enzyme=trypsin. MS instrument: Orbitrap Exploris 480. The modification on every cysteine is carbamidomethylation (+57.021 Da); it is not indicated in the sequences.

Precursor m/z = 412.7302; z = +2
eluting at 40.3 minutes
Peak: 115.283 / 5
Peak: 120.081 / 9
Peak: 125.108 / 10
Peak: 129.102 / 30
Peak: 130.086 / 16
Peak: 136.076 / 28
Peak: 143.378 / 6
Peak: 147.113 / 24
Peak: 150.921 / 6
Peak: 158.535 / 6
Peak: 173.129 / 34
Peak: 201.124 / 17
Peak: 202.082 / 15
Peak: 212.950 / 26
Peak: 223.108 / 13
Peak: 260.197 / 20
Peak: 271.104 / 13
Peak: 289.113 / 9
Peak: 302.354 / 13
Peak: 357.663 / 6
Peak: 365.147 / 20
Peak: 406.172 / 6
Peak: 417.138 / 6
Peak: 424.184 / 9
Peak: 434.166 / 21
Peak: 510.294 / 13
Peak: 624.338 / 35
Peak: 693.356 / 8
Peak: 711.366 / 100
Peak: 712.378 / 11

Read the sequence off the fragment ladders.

Precursor record: m/z 412.7302 | charge 2+ | neutral mass 823.446 Da.

The y-ion series, read from the C-terminus, with a start of 19.018 (water plus a proton):
y1 147.113: +128.095 = K
y2 260.197: +113.084 = L/I
y4 510.294: +250.097 = a gap consistent with S + Y
y5 624.338: +114.044 = N
y6 711.366: +87.028 = S
Interval from the last y ion to the full peptide (MH+): 113.09 = L/I

From these steps alone: LSN<gap 250.097>LK. Any L could be I.

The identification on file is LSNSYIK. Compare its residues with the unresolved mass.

250.097 = SY (calculated 250.095)
Total: 823.444 Da calculated, 823.446 Da from the precursor.

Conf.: 0.98
Identified fragments: y1-H2O = 129.102, y1-NH3 = 130.086, Y immonium = 136.076, y1 = 147.113, a2 = 173.129, b2 = 201.124, internal SN = 202.082, y2 = 260.197, internal SNS-H2O = 271.104, internal SNS = 289.113, internal NSY = 365.147, y4 = 510.294, y5 = 624.338, y6-H2O = 693.356, y6 = 711.366